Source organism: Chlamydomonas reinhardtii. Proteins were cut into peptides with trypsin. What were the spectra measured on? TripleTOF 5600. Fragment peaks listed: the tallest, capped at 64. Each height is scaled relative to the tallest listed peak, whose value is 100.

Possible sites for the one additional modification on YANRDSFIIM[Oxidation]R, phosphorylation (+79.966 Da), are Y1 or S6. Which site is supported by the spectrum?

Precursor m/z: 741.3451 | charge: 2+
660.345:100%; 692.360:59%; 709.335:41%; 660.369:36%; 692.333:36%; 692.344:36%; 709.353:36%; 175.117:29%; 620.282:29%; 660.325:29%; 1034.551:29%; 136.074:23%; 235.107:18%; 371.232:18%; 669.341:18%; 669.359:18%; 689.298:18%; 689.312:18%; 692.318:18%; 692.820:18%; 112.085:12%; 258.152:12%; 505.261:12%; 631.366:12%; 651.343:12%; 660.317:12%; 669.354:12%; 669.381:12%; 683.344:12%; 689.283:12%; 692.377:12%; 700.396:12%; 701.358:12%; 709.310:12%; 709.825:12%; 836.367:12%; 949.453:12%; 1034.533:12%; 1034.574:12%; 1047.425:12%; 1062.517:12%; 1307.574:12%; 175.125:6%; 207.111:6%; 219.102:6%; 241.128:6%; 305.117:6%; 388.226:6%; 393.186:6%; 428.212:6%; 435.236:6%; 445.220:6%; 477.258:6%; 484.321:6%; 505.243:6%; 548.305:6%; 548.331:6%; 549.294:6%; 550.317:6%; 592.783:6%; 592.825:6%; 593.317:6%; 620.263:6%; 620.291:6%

The position is S6, as in YANRDS[Phospho]FIIM[Oxidation]R. Supporting ion data: b2 at 235.107, b4 at 505.243 and b5 at 620.282. Fit: S6, not Y1.

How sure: confident
Peak assignments: parent-CH4SO++ = 709.335, parent-H3PO4++ = 692.344, y1 = 175.117, b5 = 620.282, imm(Y) = 136.074, b2 = 235.107, b6-H3PO4 = 689.298, imm(R-NH3) = 112.085, b7-H3PO4 = 836.367, b8-H3PO4 = 949.453, b8 = 1047.425, b9-H3PO4 = 1062.517, b10 = 1307.574, a2 = 207.111, y3 = 435.236, a4 = 477.258, y4-CH4SO = 484.321, b4 = 505.243, y4 = 548.331